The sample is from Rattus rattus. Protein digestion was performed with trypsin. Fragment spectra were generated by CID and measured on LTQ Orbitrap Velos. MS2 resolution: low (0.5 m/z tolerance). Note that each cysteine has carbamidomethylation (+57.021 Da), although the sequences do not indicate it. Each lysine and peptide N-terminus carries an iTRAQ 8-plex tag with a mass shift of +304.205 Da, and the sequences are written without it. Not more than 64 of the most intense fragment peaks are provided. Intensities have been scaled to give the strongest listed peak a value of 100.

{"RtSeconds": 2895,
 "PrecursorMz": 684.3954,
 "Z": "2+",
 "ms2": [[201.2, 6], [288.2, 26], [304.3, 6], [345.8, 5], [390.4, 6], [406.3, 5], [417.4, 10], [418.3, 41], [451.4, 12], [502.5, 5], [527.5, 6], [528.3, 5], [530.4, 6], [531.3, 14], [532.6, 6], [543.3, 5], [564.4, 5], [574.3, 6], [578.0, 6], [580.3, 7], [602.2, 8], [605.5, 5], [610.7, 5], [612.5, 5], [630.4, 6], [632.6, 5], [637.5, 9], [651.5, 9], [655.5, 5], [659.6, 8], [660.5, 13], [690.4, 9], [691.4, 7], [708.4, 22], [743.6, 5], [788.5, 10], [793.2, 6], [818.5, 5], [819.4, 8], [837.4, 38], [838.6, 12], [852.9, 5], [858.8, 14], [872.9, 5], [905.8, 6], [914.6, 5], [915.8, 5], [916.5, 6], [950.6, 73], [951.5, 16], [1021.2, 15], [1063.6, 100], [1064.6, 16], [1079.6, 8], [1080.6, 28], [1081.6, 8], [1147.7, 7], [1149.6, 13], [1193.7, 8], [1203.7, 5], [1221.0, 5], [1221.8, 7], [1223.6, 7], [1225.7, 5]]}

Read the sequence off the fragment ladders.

Precursor record: m/z 684.3954 | charge 2+ | neutral mass 1366.776 Da.

The y-ion series, read from the C-terminus, with a start of 19.018 (water plus a proton):
y2 288.2: +269.2 = a gap that could be L/I + R
y3 417.4: +129.2 = E
y4 580.3: +162.9 = Y
y5 708.4: +128.1 = Q
y6 837.4: +129.0 = E
y7 950.6: +113.2 = L/I
Between the last y ion and the whole peptide (MH+): 417.2 = L/I with the terminal +304.21

b series, N-terminal residue first, counted from a proton (1.007):
b1 418.3: +417.3 = L/I with the terminal +304.21
b2 531.3: +113.0 = L/I
b3 660.5: +129.2 = E
b4 788.5: +128.0 = Q
b6 1080.6: +292.1 = a gap that could be E + Y
b7 1193.7: +113.1 = L/I
From: last b ion; to: whole peptide (MH+ - H2O); difference: 156.1 = R

LIEQYELR, calculated mass 1366.776 Da, is the peptide that was matched. These steps cannot tell L from I.

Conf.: 0.99
What each peak is:
| m/z | ion |
|---|---|
| 288.2 | y2 |
| 390.4 | a1 |
| 417.4 | y3 |
| 418.3 | b1 |
| 531.3 | b2 |
| 580.3 | y4 |
| 632.6 | a3 |
| 660.5 | b3 |
| 690.4 | y5-18 |
| 708.4 | y5 |
| 788.5 | b4 |
| 819.4 | y6-18 |
| 837.4 | y6 |
| 838.6 | y6 13C |
| 950.6 | y7 |
| 1063.6 | b6-17 |
| 1064.6 | b6-17 13C |
| 1080.6 | b6 |
| 1081.6 | b6 13C |
| 1193.7 | b7 |